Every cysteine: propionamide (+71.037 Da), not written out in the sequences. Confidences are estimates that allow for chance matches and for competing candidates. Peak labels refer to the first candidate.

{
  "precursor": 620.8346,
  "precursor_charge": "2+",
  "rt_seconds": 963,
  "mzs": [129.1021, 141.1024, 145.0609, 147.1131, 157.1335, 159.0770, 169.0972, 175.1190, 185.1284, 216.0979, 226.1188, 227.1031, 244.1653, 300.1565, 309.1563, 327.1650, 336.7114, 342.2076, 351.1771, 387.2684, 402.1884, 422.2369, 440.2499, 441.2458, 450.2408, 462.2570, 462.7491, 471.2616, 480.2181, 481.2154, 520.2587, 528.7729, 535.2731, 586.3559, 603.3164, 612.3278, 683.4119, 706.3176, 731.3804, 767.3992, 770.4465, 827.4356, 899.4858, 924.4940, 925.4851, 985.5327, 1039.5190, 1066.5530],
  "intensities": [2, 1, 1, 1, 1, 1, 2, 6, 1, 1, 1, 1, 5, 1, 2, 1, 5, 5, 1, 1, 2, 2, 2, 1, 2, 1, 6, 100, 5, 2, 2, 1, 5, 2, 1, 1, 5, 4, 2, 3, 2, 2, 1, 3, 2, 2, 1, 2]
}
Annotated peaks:
175.1190: y(1)
387.2684: y(3)
336.7114: y(5)++
471.2616: y(8)++
528.7729: y(9)++
185.1284: b(2)
300.1565: b(3)
1066.5530: b(10)
827.4356: y(7)-NH3
924.4940: y(8)-NH3
462.2570: y(8)-H2O++
462.7491: y(8)-NH3++
1039.5190: y(9)-NH3
520.2587: y(9)-NH3++
157.1335: a(2)
612.3278: precursor-NH3++
Likeliest peptide: LADPGDREVLR
Conf.: 0.99
Other candidates: nothing close
Modified residues: none
Monoisotopic mass: 1239.6571 Da
Error: -2.0 ppm
Bond coverage: 5 of 10
Protein's organism: Mus musculus
Order not shown by the fragments: L1-A2, P4-D6, R7-E8, V9-L10
Likely co-fragmented peptide: VNHEPEPASGASPGATIPK [z=3] - y(1) 147.1131, y(2) 244.1653, b(3) 351.1771, b(4) 480.2181, y(6) 586.3559, y(7) 683.4119, b(6) 706.3176, y(11) 985.5327

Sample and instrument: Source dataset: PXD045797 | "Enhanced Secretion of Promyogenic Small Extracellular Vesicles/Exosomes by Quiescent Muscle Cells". Sample from Mus musculus. The sample: strain: C2C12A2 myoblast subclone; material: small extracellular vesicles (exosomes) from culture supernatant; extract: ultracentrifugation exosome pellet, SDS-PAGE in-gel trypsin digest. The peptides result from digestion with trypsin. The peptide ions were fragmented by HCD; the mass spectrometer was Orbitrap Exploris 240.